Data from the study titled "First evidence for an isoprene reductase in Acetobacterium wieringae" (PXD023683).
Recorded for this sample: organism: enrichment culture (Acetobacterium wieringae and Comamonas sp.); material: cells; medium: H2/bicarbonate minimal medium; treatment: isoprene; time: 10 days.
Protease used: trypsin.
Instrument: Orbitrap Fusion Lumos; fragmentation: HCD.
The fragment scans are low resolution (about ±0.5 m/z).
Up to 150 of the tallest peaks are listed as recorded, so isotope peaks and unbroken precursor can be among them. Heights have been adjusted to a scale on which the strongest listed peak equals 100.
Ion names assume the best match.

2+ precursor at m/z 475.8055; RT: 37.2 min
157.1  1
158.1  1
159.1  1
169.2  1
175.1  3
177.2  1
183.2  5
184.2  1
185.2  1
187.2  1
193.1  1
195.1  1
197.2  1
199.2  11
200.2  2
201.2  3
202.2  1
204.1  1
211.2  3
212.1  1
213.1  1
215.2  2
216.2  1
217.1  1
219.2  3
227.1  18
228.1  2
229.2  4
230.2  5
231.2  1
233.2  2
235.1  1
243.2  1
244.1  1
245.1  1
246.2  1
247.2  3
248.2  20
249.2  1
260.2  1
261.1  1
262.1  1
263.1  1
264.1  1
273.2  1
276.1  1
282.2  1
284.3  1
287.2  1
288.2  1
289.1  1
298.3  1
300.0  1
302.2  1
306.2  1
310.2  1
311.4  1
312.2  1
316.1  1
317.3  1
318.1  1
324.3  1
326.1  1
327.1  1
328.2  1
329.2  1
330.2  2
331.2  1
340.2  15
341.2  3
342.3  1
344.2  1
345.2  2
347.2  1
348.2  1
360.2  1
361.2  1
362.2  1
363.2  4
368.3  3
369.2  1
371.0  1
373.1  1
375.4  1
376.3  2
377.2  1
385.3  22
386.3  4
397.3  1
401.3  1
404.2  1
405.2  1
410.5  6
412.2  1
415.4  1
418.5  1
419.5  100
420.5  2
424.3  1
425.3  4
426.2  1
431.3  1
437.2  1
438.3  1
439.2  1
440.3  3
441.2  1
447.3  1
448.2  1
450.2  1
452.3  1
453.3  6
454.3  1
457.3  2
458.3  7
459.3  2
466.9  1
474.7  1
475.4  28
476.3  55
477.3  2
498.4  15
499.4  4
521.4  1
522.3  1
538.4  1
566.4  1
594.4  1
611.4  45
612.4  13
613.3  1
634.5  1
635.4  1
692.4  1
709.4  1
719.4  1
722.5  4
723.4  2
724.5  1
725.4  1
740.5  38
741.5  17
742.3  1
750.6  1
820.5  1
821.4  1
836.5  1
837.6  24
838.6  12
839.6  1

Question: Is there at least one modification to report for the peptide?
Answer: No.

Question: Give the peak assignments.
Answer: 175.1 is y1 +R, 385.3 is y3 +PL, 498.4 is y4 +I, 611.4 is y5 +L, 740.5 is y6 +E, 837.6 is y7 +P, 419.5 is y7++, 211.2 is b2 +IP, 340.2 is b3 +E, 453.3 is b4 +L, 368.3 is y3-NH3, 722.5 is y6-H2O, 183.2 is a2, 425.3 is a4, 386.3 is y3 M+1, 454.3 is b4 M+1, 499.4 is y4 M+1, 612.4 is y5 M+1, 723.4 is y6-H2O M+1, 741.5 is y6 M+1, 838.6 is y7 M+1

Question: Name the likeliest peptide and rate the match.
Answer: IPELIPLR
Reliability: near certain

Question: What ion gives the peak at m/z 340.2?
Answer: m/z: 340.2 | Ion: b3 | Description: the first 3 residues (IPE), charge 1+

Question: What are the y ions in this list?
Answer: y1, y3, y4, y5, y6 and y7.